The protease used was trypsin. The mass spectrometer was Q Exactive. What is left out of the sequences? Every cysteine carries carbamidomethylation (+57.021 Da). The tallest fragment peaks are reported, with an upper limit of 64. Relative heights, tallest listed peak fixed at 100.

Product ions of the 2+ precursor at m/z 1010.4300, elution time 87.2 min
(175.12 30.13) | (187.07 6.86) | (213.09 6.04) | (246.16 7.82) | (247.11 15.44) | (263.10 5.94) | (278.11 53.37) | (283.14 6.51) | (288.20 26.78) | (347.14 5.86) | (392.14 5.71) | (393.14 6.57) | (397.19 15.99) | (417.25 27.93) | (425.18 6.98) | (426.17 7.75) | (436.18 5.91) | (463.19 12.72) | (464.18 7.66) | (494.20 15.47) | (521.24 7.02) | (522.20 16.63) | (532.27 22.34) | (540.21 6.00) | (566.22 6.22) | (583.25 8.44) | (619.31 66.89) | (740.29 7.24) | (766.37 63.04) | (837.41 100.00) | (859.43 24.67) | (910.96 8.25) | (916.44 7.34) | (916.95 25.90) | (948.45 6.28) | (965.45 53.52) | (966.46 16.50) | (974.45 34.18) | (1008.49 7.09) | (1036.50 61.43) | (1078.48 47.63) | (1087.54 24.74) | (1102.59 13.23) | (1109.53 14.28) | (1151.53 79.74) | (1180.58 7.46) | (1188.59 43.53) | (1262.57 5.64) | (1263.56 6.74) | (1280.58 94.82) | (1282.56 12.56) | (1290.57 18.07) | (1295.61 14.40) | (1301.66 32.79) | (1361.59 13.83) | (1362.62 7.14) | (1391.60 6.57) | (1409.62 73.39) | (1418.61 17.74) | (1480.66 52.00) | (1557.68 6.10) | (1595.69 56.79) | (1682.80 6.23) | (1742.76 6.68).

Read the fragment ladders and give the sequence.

Precursor m/z = 1010.4300, charge = 2+, neutral mass = 2018.845 Da.

y ions in order from the C-terminus, measured from water plus a proton (19.018):
y1 175.12: +156.10 = R
y2 288.20: +113.08 = L/I
y3 417.25: +129.05 = E
y4 532.27: +115.02 = D
y5 619.31: +87.04 = S
y6 766.37: +147.06 = F
y7 837.41: +71.04 = A
y9 1036.50: +199.09 = a gap consistent with A + Q
y10 1151.53: +115.03 = D
y11 1280.58: +129.05 = E
y12 1409.62: +129.04 = E
y13 1480.66: +71.04 = A
y14 1595.69: +115.03 = D
y15 1742.76: +147.07 = F
MH+ minus the last y ion: 277.09 = a gap consistent with N + Y

b ions in order from the N-terminus, measured from a proton (1.007):
b? 278.11: +277.10 = a gap consistent with N + Y
b? 425.18: +147.07 = F
b? 540.21: +115.03 = D
b? 740.29: +200.08 = a gap consistent with A + E

These singly charged ions give only part of the sequence: [277.10 Da]FDAEED[199.09 Da]AFSDELR. L stands for leucine or isoleucine, which have the same mass.

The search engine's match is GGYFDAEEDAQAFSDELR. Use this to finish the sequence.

277.10: GGY, 277.106 by calculation
199.09: AQ, 199.096 by calculation
Its calculated mass is 2018.849 Da, and the precursor gives 2018.845.

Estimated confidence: secure, 99%
Fragment annotation:
* 175.12 = y1
* 288.20 = y2
* 417.25 = y3
* 532.27 = y4
* 619.31 = y5
* 766.37 = y6
* 837.41 = y7
* 1036.50 = y9
* 1151.53 = y10
* 1280.58 = y11
* 1409.62 = y12
* 1480.66 = y13
* 1595.69 = y14
* 1742.76 = y15
* 278.11 = b3
* 425.18 = b4
* 540.21 = b5
* 740.29 = b7
* 948.45 = y8-17
* 1262.57 = y11-18
* 1263.56 = y11-17
* 1391.60 = y12-18
* 522.20 = b5-18
* 397.19 = a4
* 187.07 = internal DA
* 263.10 = internal FD
* 426.17 = internal YFD
* 463.19 = internal FDAE